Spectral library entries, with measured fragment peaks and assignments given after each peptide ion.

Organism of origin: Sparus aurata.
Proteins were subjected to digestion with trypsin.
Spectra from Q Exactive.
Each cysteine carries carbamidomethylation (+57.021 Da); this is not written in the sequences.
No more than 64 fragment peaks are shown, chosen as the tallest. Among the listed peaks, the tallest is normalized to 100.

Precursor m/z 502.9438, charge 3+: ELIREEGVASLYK
107.197;4
110.559;4
110.693;4
112.087;5 [immonium R-NH3]
119.049;11
120.081;8
127.970;4
129.102;21 [y1-H2O]
130.087;8 [y1-NH3]
135.083;5
136.076;100 [immonium Y]
147.113;16 [y1]
175.119;9
178.086;10
197.128;6
200.078;4
201.123;5 [internal-SL]
215.139;16 [a2]
223.108;20
237.123;6
251.102;11
254.150;8
286.151;7 [internal-RE]
310.175;27 [y2]
333.188;18
359.704;6
387.196;6
397.184;5
410.381;5
423.260;6 [y3]
429.935;5
497.257;8
510.291;12 [y4]
525.281;5
547.782;11
581.330;31 [y5]
587.286;6
595.356;9
623.348;13 [b5-H2O]
629.312;20
633.351;7
672.828;21
689.766;5
700.370;8
737.416;7 [y7]
752.390;9 [b6-H2O]
809.411;36 [b7-H2O]
814.445;6
827.428;8 [b7]
829.415;6
863.373;7
880.486;8
925.435;8
976.483;8
991.184;6
1068.278;6
1392.103;5
Confidence: near certain, 99%

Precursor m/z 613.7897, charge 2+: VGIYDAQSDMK
86.097;100 [immonium L/I]
90.251;2
98.256;1
101.071;3 [immonium Q]
129.102;7 [a2]
130.086;3 [y1-NH3]
134.421;2
136.076;18 [immonium Y]
138.653;2
143.118;10 [internal-GI-CO]
144.401;2
144.660;2
147.113;6 [y1]
157.097;8 [b2]
163.463;1
171.112;4 [internal-GI]
178.130;1
200.102;3 [internal-AQ]
215.030;1
225.159;2
242.186;2 [a3]
248.212;2
249.159;5
251.102;3 [internal-YD-CO]
260.142;2 [y2-H2O]
270.181;8 [b3]
278.153;16 [y2]
279.097;5 [internal-YD]
293.369;2
314.134;3
315.129;2 [internal-DAQ]
331.124;2 [internal-QSD]
348.849;2
367.160;2
367.717;2
392.182;2 [internal-IYD]
393.179;5 [y3]
405.248;2
457.205;2
471.468;2
480.211;10 [y4]
517.187;3
520.243;2
590.258;2 [y5-H2O]
591.242;3 [y5-NH3]
594.405;2
608.271;5 [y5]
662.240;3
679.307;18 [y6]
680.250;3
777.307;2 [y7-NH3]
786.178;2
794.268;3
794.334;28 [y7]
843.463;3
957.308;2
957.395;20 [y8]
1031.865;2
1127.490;3
Confidence: near certain, 99%

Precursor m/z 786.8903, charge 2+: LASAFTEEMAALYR
110.561;42
111.989;39
120.081;71 [immonium F]
123.171;30
136.076;34 [immonium Y]
144.405;38
185.128;46 [b2]
185.193;32
186.559;28
346.175;37
376.271;34
451.266;46 [y3]
526.534;38
601.258;39
713.188;35
724.387;42 [y6]
853.420;67 [y7]
950.431;38
982.462;50 [y8]
1083.511;100 [y9]
1230.588;83 [y10]
1450.361;36
1481.662;37
1485.649;39
Confidence: near certain, 99%

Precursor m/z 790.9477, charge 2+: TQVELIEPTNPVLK
110.562;16
119.081;36
122.248;16
136.076;19
164.289;14
168.181;15
196.554;18
216.057;13
230.113;100 [b2]
238.958;14
329.180;24 [b3]
334.953;17
407.741;16
447.945;15
456.318;36 [y4]
458.226;17 [b4]
509.272;29 [internal-PTNPV]
548.646;15
588.743;15
640.413;23
666.074;15
741.416;19
768.458;53 [y7]
780.863;15
786.223;21
897.503;27 [y8]
1010.576;44 [y9]
1201.948;15
1252.713;20 [y11]
1352.775;20
1377.541;17
Confidence: near certain, 99%